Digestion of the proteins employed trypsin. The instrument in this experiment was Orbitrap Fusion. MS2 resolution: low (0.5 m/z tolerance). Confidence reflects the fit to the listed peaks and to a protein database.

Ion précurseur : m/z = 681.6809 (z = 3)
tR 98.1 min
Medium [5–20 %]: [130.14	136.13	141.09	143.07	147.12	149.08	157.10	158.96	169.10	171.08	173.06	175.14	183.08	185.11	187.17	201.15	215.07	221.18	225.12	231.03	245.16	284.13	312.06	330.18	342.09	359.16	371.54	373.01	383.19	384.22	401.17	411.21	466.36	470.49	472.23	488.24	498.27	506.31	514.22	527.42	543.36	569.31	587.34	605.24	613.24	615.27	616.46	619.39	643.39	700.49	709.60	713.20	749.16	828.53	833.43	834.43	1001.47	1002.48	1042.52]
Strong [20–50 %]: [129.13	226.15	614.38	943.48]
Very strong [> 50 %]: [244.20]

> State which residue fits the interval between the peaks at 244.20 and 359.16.
The observed gap, 114.96, agrees with the residue mass of aspartate (D), 115.03.

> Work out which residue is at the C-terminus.
Lysine, symbol K.

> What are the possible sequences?
FGATEVLDPAVDDVAALDPK
Match confidence: 99%

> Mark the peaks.
y_1-H2O = 129.13, y_1 = 147.12, y_2-H2O = 226.15, y_2 = 244.20, y_3 = 359.16, y_4 = 472.23, b_5-H2O = 488.24, b_5 = 506.31, y_5 = 543.36, b_6 = 605.24, y_6 = 614.38, y_6 iso1 = 615.27, y_8 = 828.53, b_8 = 833.43, b_8 iso1 = 834.43, y_9 = 943.48, b_10 = 1001.47, y_10 = 1042.52

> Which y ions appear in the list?
y1, y2, y3, y4, y5, y6, y8, y9 and y10.

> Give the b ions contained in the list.
b5, b6, b8 and b10.

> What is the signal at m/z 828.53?
m/z 828.53, ion y_8, the last 8 residues (DVAALDPK), charge 1+.

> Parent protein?
Alcohol dehydrogenase GroES-like protein (MSMEI_3521, I7GBQ6), residues 242 to 261 (shared; other genes: 1).